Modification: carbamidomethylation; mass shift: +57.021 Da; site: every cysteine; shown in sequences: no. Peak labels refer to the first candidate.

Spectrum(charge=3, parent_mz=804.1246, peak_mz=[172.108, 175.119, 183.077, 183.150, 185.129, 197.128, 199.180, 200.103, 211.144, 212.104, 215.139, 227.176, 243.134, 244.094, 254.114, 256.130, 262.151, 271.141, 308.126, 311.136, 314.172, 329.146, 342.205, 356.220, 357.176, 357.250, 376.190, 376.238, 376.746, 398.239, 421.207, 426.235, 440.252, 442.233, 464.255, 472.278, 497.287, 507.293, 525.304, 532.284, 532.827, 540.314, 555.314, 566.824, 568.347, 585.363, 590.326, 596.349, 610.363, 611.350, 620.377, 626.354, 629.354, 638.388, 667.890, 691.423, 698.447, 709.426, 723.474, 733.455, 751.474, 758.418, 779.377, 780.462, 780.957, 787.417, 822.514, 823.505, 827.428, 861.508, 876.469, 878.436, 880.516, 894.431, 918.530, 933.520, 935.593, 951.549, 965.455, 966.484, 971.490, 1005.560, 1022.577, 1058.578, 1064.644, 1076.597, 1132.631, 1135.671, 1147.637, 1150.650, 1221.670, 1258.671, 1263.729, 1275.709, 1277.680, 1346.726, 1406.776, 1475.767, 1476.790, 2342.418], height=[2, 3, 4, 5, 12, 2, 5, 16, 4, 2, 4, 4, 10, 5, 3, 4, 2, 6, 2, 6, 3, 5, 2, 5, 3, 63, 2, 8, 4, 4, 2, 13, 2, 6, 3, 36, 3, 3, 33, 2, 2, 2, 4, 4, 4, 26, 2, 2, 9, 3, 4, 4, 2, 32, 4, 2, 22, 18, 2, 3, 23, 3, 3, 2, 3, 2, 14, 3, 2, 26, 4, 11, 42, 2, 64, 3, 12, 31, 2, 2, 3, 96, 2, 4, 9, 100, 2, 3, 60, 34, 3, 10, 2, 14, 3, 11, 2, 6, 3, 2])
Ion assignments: 357.250 is y_3, 472.278 is y_4, 585.363 is y_5, 698.447 is y_6, 861.508 is y_7, 918.530 is y_8, 1005.560 is y_9, 1076.597 is y_10, 1147.637 is y_11, 1275.709 is y_12, 1346.726 is y_13, 1475.767 is y_14, 185.129 is b_2, 440.252 is b_5, 610.363 is b_7, 709.426 is b_8, 822.514 is b_9, 935.593 is b_10, 1064.644 is b_11, 1135.671 is b_12, 1263.729 is b_13, 1058.578 is y_10-H2O, 1258.671 is y_12-NH3, 629.354 is y_12-H2O++, 691.423 is b_8-H2O, 172.108 is internal AQ-CO, 183.150 is internal PI-CO, 199.180 is internal LL-CO, 200.103 is internal AQ, 211.144 is internal PI, 215.139 is internal LE-CO, 227.176 is internal LL, 243.134 is internal LE, 256.130 is internal PGT, 271.141 is internal AQA, 308.126 is internal SGY, 311.136 is internal EAQ-H2O, 314.172 is internal LEA, 329.146 is internal EAQ, 342.205 is internal IID, 356.220 is internal LLE, 421.207 is internal SGYI, 426.235 is internal PGTGL, 442.233 is internal LEAQ, 525.304 is internal PGTGLV
Rank 1: IAPGTGLVLLEAQAASGYIIDPIK
Confidence: near certain
PTMs: none | Molecular formula: C111H184N26O33 | Bond coverage: 17 of 23 | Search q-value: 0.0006 | Protein: Plectin isoform X1 (plecb, A0A8M9PDC8) | Residues: 4110-4133 | Order not fixed by the main ion series: I1-A2, P3-T5, G6-L7, P22-K24

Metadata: Species sampled: Danio rerio. Recorded for this sample: material: regenerating mandible tissue. The protease here was trypsin. Acquisition was done on Q Exactive HF. These are deconvoluted peaks, so an ion of higher charge, the precursor included, can appear at its 1+ m/z.